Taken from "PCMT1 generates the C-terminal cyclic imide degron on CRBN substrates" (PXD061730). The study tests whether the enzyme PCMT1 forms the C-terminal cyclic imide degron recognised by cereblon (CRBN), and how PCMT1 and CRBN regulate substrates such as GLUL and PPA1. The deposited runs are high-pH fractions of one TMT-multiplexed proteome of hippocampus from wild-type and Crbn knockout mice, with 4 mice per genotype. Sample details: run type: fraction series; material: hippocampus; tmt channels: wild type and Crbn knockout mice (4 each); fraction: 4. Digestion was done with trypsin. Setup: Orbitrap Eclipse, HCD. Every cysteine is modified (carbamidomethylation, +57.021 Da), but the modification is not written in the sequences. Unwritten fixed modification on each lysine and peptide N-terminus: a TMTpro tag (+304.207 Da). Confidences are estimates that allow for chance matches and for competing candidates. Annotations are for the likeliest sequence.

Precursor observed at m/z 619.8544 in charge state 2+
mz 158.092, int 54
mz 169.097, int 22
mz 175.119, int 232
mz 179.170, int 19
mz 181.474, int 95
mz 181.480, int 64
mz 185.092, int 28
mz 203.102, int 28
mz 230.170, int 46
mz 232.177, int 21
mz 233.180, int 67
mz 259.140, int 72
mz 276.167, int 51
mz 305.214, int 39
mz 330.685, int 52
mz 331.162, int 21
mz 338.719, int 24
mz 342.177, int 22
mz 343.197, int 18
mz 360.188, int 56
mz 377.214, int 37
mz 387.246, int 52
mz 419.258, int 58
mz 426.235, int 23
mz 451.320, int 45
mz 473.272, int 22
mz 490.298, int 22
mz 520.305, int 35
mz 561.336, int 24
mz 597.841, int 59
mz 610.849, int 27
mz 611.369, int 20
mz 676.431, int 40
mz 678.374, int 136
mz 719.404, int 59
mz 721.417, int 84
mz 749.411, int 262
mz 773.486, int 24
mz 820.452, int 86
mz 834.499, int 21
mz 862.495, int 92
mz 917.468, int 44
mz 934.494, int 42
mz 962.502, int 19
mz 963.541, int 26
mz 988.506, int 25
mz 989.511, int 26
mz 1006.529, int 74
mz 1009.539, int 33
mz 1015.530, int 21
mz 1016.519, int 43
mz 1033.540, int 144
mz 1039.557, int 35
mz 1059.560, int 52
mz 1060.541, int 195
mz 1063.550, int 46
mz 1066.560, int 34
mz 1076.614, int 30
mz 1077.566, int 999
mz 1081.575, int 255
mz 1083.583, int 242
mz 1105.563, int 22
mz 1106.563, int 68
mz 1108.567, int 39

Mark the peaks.
175.119 -> y1 | 276.167 -> y2 | 377.214 -> y3 | 490.298 -> y4 | 561.336 -> y5 | 719.404 -> y7 | 820.452 -> y8 | 419.258 -> b1 | 520.305 -> b2 | 678.374 -> b4 | 749.411 -> b5 | 862.495 -> b6 | 963.541 -> b7 | 158.092 -> y1-NH3 | 259.140 -> y2-NH3 | 360.188 -> y3-NH3 | 473.272 -> y4-NH3 | 721.417 -> a5 | 834.499 -> a6 | 610.849 -> p-H2O^2 | 331.162 -> internal-TTGA | 343.197 -> internal-TGAL | 305.214 -> cleaved tag

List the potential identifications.
NTTGALTTR
P(correct): 99%

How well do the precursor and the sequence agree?
Since the calculated m/z is 619.8548, the error works out to -0.7 ppm.

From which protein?
ATP-dependent translocase ABCB1 (ABCB1, P08183, Homo sapiens), residues 809 to 817 (shared; other genes: 1).